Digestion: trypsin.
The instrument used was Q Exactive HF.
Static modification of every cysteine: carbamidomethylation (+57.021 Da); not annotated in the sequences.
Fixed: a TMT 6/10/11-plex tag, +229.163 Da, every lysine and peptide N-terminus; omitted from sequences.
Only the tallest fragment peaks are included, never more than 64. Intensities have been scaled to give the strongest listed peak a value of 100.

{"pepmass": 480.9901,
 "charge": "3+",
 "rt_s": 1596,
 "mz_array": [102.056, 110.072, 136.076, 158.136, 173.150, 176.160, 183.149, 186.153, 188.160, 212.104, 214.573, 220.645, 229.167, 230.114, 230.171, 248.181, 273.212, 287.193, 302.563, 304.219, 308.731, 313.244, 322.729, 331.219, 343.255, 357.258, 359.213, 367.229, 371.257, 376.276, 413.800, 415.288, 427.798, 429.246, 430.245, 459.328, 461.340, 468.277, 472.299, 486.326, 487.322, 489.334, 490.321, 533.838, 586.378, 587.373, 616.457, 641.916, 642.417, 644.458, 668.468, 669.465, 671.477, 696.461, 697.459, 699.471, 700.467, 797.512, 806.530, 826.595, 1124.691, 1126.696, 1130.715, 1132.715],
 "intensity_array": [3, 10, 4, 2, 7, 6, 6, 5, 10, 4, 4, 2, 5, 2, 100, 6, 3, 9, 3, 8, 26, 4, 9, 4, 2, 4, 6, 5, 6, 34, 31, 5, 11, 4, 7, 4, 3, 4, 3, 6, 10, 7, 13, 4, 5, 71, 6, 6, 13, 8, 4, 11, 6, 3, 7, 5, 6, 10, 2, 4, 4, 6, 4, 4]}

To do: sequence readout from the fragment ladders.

The precursor's neutral mass is 1439.948 Da, given m/z 480.9901 and charge 3+.

y series, reading in from the C-terminus, initial value water plus a proton (19.018):
y1 376.276: +357.258 = K(+229.16)
y2 490.321: +114.045 = N
y3 587.373: +97.052 = P
y5 797.512: +210.139 = maybe L/I + P; order not shown
From the final y ion to the full peptide (MH+): 643.44 = maybe G + K(+229.16), after taking off the terminal +229.16; order not shown

b ions in order from the N-terminus, measured from a proton (1.007):
b1 287.193: +286.186 = G with the terminal +229.16
b2 644.458: +357.265 = K(+229.16)

These steps get as far as GK[210.139 Da]PNK, leaving the gaps open.

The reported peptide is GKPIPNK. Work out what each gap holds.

The gap of 210.139 is PI, calculated 210.137.
The peptide's calculated mass is 1439.943 Da.

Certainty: 0.99
Annotated peaks: intact tag = 230.171, b1 = 287.193, b2^2 = 322.729, b3^2 = 371.257, y1 = 376.276, b4^2 = 427.798, y2 = 490.321, y3 = 587.373, a2 = 616.457, b2 = 644.458, y5 = 797.512